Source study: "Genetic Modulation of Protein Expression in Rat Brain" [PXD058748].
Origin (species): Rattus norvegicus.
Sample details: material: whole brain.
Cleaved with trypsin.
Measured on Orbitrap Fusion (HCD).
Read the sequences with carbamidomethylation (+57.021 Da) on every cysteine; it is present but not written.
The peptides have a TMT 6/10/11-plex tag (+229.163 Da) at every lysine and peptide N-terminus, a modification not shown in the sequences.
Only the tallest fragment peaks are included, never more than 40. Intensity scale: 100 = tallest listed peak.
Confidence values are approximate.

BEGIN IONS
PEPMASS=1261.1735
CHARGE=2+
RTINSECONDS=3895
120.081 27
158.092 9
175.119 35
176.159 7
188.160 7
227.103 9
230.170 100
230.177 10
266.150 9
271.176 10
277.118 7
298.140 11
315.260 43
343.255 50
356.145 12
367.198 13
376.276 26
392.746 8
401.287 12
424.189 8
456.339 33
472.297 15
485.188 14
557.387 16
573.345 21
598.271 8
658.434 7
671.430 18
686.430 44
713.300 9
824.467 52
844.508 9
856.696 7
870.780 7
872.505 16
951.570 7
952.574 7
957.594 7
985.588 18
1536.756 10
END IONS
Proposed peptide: ILTNSNLPEEELDFFEILR
Certainty: 99%
Other possibilities: none
Molecular formula: C112[13C]4H182N25[15N]O36; Intensity explained: 72%; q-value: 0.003; Source protein: poly(A)-specific ribonuclease (Cnot7, A0ABZ3NNN6); Protein positions: 181-199; Order not shown by the fragments: S5-N6, P8-D13, F14-E16
Identified fragments: cleaved tag (230.170); y6 (824.467); b1 (343.255); a1 (315.260); y1 (175.119); b2 (456.339); imm(F) (120.081); b7 (985.588); b4 (671.430); b6 (872.505); b3 (557.387); internal PEEE (485.188); y3 (401.287); internal PEE (356.145); y2-NH3 (271.176); y12 (1536.756); y1-NH3 (158.092); a6 (844.508); internal PE (227.103); internal PEEELD (713.300); internal PEEEL (598.271); internal FFE (424.189); internal FE (277.118); a7 (957.594)